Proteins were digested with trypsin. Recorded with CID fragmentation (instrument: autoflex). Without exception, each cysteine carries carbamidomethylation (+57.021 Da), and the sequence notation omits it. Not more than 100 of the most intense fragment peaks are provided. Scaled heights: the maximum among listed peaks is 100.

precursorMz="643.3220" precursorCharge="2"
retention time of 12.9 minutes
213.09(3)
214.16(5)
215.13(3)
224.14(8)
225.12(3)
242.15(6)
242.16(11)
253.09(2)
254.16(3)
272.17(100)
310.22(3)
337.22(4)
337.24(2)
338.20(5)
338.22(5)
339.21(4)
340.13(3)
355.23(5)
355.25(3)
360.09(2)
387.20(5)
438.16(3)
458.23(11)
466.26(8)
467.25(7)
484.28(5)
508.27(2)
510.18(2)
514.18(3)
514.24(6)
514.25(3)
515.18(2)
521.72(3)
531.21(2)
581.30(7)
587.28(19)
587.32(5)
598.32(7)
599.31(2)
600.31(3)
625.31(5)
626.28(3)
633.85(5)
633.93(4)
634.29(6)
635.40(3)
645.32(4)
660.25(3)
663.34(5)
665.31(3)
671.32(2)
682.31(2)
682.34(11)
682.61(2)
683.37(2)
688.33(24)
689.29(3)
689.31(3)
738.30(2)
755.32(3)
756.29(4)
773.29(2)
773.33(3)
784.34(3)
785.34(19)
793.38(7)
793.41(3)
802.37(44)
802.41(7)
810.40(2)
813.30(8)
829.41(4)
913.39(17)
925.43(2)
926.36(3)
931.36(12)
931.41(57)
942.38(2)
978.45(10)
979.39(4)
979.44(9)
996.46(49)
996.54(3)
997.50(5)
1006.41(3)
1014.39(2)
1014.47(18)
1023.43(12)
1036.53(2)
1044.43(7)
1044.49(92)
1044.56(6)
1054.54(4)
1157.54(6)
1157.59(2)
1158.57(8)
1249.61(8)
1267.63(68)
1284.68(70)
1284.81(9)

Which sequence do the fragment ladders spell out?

The precursor appears at m/z 643.3220 with charge 2+; its neutral mass is 1284.629 Da.

y ladder (C-terminus first), start = water + proton (19.018):
y2 272.17: +253.15 = tentatively P + R, order unknown
y3 387.20: +115.03 = D
y4 458.23: +71.03 = A
y5 587.28: +129.05 = E
y6 688.33: +101.05 = T
y7 802.37: +114.04 = N
y8 931.41: +129.04 = E
y9 1044.49: +113.08 = L/I
y10 1157.59: +113.10 = L/I
From the end of the y ladder to the whole peptide (MH+): 128.05 = Q

b ladder, starting at 1.007 for a proton, read from the N-terminus:
b2 242.15: +241.14 = tentatively L/I + Q, order unknown
b3 355.23: +113.08 = L/I
b4 484.28: +129.05 = E
b5 598.32: +114.04 = N
b? 1014.47: +416.15 = an open gap
Whole peptide (MH+, less water) minus the last b ion: 253.16 = tentatively P + R, order unknown

That gives QLLENTEAD[gap 253.15]; these steps do not settle the rest. L is written for L/I.

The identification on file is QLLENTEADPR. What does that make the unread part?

PR weighs 253.154, for the gap of 253.15.
Its calculated mass is 1284.631 Da, and the precursor gives 1284.629.

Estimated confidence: 99%
Assigned peaks: 213.09 is int DP, 214.16 is a2, 224.14 is b2-H2O, 225.12 is b2-NH3, 242.15 is b2, 272.17 is y2, 337.22 is b3-H2O, 338.20 is b3-NH3, 355.23 is b3, 387.20 is y3, 458.23 is y4, 466.26 is b4-H2O, 467.25 is b4-NH3, 484.28 is b4, 514.24 is y9-NH3++, 581.30 is b5-NH3, 587.28 is y5, 598.32 is b5, 682.34 is b6-NH3, 688.33 is y6, 784.34 is y7-H2O, 785.34 is y7-NH3, 802.37 is y7, 810.40 is b7-H2O, 913.39 is y8-H2O, 931.41 is y8, 996.46 is b9-H2O, 1014.47 is b9, 1044.49 is y9, 1157.59 is y10